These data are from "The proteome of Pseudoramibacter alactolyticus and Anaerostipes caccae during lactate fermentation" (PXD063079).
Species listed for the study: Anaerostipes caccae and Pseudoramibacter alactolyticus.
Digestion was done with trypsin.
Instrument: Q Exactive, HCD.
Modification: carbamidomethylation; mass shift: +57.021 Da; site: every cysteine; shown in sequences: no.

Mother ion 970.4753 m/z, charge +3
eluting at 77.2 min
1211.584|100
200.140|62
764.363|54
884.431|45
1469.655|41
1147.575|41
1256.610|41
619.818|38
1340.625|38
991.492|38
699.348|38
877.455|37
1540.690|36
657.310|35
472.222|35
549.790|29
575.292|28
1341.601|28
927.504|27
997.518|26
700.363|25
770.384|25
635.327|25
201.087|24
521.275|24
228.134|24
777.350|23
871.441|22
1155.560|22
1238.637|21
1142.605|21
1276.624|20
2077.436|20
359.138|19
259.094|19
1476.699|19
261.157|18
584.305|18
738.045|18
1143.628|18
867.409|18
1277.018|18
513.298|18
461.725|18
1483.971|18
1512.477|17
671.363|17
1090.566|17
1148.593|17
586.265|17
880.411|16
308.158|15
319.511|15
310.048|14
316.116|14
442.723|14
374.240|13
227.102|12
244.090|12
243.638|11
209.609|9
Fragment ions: y2 +NK at 261.157 | y3 +L at 374.240 | y4 +M[+15.9949] at 521.275 | y5 +N at 635.327 | y6 +E at 764.363 | y7 +I at 877.455 | y8 +N at 991.492 | y10 +GY at 1211.584 | y11 +E at 1340.625 | y12 +E at 1469.655 | y13 +A at 1540.690 | b2 +NL at 228.134 | b5 +PNM[+15.9949] at 586.265 | b6 +I at 699.348 | b8 +GQ at 884.431 | b9 +L at 997.518 | b12 +TSA at 1256.610 | y6-CH4SO at 700.363 | y10-CH4SO at 1147.575 | y11-CH4SO at 1276.624 | y13-CH4SO at 1476.699 | b3-NH3 at 308.158 | b8-NH3 at 867.409 | b12-H2O at 1238.637 | a2 at 200.140 | internal-AE at 201.087 | internal-EE at 259.094 | internal-EEG at 316.116 | internal-PNM[+15.9949] at 359.138 | internal-LPNM[+15.9949] at 472.222
Proposed sequence: NLPNM[+15.9949]IGQLTSALAEEGYNIENM[+15.9949]LNK [99%]
Chemical formula: C123H201N33O44S2; Calculated mass: 2908.3947 Da; Share of listed intensity explained: 61%; Bonds covered: 17 of 25; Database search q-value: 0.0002; Source protein: D-3-phosphoglycerate dehydrogenase (pdxB, B0MCE6); Organism: Anaerostipes caccae; Precursor neutral mass: 2908.404 Da